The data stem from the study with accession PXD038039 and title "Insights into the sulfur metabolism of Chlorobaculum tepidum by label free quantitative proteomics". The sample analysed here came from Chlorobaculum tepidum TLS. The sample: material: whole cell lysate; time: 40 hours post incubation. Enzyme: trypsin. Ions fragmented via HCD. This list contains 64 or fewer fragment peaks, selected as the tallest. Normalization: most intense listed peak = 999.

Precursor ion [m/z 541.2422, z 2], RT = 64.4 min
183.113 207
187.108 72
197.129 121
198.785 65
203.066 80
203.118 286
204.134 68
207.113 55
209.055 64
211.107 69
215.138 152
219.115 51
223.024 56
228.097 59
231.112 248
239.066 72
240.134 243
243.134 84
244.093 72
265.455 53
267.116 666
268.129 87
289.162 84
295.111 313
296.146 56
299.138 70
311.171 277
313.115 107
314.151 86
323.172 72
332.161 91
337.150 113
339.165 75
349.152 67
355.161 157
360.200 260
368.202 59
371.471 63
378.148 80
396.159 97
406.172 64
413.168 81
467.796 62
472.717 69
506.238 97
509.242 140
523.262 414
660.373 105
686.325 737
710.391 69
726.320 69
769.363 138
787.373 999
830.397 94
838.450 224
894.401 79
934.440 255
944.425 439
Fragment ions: b2-CH4SO at 231.112, a2 at 267.116, y2 at 289.162, b2 at 295.111, b3-CH4SO at 332.161, int YAN at 349.152, y3 at 360.200, b3-H2O at 378.148, b3 at 396.159, y4-NH3 at 506.238, precursor-CH4SO 2+ at 509.242, y4 at 523.262, y5 at 686.325, y6-H2O at 769.363, y6 at 787.373, y7 at 934.440
Suggested sequence: M[+15.9949]FTYYANR (confidence 99%)
Modified residues: oxidation on M1
Theoretical neutral mass: 1080.4699 Da
Explained intensity: 51%
Taxon: Chlorobaculum tepidum
Precursor neutral mass: 1080.470 Da